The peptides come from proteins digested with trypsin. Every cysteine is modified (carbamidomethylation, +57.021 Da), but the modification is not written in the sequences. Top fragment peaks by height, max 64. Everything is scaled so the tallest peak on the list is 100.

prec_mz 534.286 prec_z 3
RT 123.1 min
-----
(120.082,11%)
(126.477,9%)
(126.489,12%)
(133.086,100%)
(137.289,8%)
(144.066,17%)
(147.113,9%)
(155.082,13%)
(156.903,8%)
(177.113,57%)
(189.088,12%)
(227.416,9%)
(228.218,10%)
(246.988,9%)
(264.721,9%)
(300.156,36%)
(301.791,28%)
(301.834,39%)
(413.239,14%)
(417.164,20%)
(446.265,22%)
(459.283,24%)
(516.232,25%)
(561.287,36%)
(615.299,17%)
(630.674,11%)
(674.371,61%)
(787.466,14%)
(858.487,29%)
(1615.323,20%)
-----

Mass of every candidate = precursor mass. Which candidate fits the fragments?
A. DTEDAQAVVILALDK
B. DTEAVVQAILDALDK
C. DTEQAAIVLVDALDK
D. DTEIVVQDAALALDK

(B)
Matches (b and y ions) = 2 for A, 9 for B, 3 for C and 2 for D.

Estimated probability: 0.99
Identified fragments: 147.113 y1, 189.088 a2, 300.156 int(EAV), 413.239 int(AILD), 417.164 b4, 446.265 y4, 516.232 b5, 561.287 y5, 615.299 b6, 674.371 y6, 787.466 y7, 858.487 y8